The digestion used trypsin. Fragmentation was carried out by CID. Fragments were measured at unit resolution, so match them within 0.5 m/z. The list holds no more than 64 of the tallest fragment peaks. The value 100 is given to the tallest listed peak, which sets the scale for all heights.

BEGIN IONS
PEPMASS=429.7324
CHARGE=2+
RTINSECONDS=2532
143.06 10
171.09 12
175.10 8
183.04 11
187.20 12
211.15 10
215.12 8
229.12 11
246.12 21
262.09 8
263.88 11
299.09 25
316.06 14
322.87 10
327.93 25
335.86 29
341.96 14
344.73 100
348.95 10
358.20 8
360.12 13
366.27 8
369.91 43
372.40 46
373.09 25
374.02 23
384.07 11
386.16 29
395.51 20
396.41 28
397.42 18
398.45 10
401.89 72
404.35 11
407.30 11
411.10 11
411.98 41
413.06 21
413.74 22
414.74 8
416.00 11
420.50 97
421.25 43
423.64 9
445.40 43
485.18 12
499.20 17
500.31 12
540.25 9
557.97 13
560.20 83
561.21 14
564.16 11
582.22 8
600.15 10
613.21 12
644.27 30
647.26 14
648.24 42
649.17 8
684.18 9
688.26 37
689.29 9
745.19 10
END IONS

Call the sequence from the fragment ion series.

The precursor, m/z 429.7324 with charge state 2+, has neutral mass 857.450 Da.

Series: y; read from: C-terminus; start: water plus a proton (19.018):
y1 175.10: +156.08 = R
y2 246.12: +71.02 = A
y4 560.20: +314.08 = possibly K/Q + W (order not shown)
y5 688.26: +128.06 = K/Q
Delta mass, final y ion to intact peptide (MH+): 170.20 = possibly A + V, or G + L/I (order not shown)

With a proton (1.007) as the starting point, the b ladder from the N-terminus reads:
b2 171.09: +170.08 = possibly A + V, or G + L/I (order not shown)
b3 299.09: +128.00 = K/Q
b4 485.18: +186.09 = W
b5 613.21: +128.03 = K/Q
b6 684.18: +70.97 = A
Step from the last b ion to MH+ less water: 156.27 = R

What the steps support is (170.08 Da)(K/Q)W(K/Q)AR; they leave the rest open.

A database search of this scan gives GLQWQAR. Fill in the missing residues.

170.08 Da is GL, whose residues add up to 170.106.
Peptide mass: 857.451 Da (calculated).

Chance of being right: 95%
Explained peaks: a2+ 143.06, b2+ 171.09, y1+ 175.10, y2+ 246.12, b3+ 299.09, y5++ 344.73, precursor-H2O++ 420.50, b4+ 485.18, y4+ 560.20, y4+ isotope 561.21, b5+ 613.21, b6+ 684.18, y5+ 688.26, y5+ isotope 689.29